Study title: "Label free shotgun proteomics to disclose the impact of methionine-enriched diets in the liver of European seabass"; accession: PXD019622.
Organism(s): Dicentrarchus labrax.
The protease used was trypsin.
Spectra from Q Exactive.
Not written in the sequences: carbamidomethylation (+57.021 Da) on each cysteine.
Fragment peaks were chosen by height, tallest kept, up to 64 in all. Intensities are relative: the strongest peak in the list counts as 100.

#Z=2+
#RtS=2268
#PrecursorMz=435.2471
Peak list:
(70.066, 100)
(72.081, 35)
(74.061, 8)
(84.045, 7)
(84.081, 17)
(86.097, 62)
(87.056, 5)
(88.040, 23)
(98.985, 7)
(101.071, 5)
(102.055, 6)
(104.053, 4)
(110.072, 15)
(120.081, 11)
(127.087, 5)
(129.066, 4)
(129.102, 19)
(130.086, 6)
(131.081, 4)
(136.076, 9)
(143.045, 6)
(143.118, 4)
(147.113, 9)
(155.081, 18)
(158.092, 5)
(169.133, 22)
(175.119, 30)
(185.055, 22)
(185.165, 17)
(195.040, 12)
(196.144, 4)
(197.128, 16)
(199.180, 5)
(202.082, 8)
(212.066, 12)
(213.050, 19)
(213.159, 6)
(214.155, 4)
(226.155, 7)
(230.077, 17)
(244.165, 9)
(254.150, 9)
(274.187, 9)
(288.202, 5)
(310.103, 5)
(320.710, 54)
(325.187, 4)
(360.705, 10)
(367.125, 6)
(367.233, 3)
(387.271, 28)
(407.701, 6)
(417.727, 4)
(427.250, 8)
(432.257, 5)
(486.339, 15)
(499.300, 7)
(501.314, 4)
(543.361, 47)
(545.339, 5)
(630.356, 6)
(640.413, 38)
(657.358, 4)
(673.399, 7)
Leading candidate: DNPGVLVR
Probability correct: 99%
PTMs: none
Mass error: +3.4 ppm
Species: Dicentrarchus labrax
Observed mass: 868.480 Da
Order not shown by the fragments: D1-N2
Fragment ions: 70.07 (P immonium) | 72.08 (V immonium) | 86.10 (L/I immonium) | 87.06 (N immonium) | 88.04 (a1) | 127.09 (PG-CO internal) | 155.08 (PG internal) | 158.09 (y1-NH3) | 175.12 (y1) | 185.17 (VL-CO internal) | 202.08 (a2) | 212.07 (b2-H2O) | 213.05 (b2-NH3) | 213.16 (VL internal) | 230.08 (b2) | 254.15 (PGV internal) | 274.19 (y2) | 310.10 (b3-NH3) | 320.71 (y6²⁺) | 367.13 (b4-NH3) | 367.23 (PGVL internal) | 387.27 (y3) | 486.34 (y4) | 543.36 (y5) | 640.41 (y6)